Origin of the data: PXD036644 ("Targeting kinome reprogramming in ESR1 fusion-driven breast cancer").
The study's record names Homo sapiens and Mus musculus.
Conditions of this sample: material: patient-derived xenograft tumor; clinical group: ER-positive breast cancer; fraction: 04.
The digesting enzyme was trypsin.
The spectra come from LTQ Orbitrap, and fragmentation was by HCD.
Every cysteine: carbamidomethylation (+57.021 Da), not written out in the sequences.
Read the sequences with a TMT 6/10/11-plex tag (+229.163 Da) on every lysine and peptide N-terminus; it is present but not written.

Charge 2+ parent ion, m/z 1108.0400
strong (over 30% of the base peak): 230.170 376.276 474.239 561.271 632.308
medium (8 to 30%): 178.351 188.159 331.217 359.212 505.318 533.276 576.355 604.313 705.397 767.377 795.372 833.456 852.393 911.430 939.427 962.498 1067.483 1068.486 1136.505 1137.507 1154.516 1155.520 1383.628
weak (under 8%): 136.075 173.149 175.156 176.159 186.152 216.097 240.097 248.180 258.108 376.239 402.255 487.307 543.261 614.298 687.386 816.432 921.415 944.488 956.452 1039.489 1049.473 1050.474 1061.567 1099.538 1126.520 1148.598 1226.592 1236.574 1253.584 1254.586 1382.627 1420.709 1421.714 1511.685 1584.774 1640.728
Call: EDSAYGSQSVEQEAEK (very strong)
Molecular formula: C87[13C]8H149N21[15N]2O37
Calculated monoisotopic mass: 2214.0694 Da
Intensity explained: 90%
Cleavages seen: 15 of 15
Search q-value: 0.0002
Order not shown by the fragments: none
Peaks accounted for: y1 at 376.276; y2 at 505.318; y3 at 576.355; y4 at 705.397; y5 at 833.456; y6 at 962.498; y7 at 1061.567; y8 at 1148.598; y11 at 1420.709; b1 at 359.212; b2 at 474.239; b3 at 561.271; b4 at 632.308; b5 at 795.372; b6 at 852.393; b7 at 939.427; b8 at 1067.483; b9 at 1154.516; b10 at 1253.584; b11 at 1382.627; y2-H2O at 487.307; y4-H2O at 687.386; y5-NH3 at 816.432; y6-H2O at 944.488; b3-H2O at 543.261; b4-H2O at 614.298; b7-H2O at 921.415; b8-H2O at 1049.473; b9-H2O at 1136.505; a1 at 331.217; a3 at 533.276; a4 at 604.313; a5 at 767.377; a7 at 911.430; a8 at 1039.489; a9 at 1126.520; parent-NH3 2+ at 1099.538; int(SQ) at 216.097; int(EQ-H2O) at 240.097; int(EQ) at 258.108; immonium Y at 136.075; intact tag at 230.170; b8-H2O isotope at 1050.474; b8 isotope at 1068.486; b9-H2O isotope at 1137.507; b9 isotope at 1155.520; b10 isotope at 1254.586; b11 isotope at 1383.628; y11 isotope at 1421.714